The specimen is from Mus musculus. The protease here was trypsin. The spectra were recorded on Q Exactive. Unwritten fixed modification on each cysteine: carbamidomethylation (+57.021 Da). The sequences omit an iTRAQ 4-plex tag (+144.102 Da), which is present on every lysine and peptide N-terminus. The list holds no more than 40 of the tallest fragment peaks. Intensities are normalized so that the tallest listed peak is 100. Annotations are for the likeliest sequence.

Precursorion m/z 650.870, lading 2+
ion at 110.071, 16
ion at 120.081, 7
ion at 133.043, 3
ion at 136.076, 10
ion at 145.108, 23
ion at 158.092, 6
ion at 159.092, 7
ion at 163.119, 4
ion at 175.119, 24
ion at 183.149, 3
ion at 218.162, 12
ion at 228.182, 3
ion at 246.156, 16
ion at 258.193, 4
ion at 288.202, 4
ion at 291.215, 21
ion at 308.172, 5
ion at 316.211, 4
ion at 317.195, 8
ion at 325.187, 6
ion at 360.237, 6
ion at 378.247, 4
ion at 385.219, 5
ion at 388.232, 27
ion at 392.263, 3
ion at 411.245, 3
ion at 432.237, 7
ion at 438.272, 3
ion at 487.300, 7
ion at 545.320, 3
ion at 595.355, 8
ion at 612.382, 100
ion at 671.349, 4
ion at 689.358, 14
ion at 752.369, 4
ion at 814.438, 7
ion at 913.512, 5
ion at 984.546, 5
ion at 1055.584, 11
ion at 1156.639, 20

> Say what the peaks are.
  175.119 y1 +R
  288.202 y2 +L
  612.382 y5 +PIN
  814.438 y7 +SD
  913.512 y8 +V
  984.546 y9 +A
  1055.584 y10 +A
  246.156 b1 +T
  317.195 b2 +A
  388.232 b3 +A
  487.300 b4 +V
  689.358 b6 +SD
  158.092 y1-NH3
  385.219 y3-NH3
  595.355 y5-NH3
  671.349 b6-H2O
  218.162 a1
  360.237 a3
  325.187 PIN internal
  438.272 PINL internal
  145.108 cleaved tag

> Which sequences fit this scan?
TAAVSDPINLR
P(correct): 0.99
Not ruled out: -

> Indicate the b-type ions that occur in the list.
b1, b2, b3, b4 and b6.

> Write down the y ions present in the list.
y1, y2, y5, y7, y8, y9 and y10.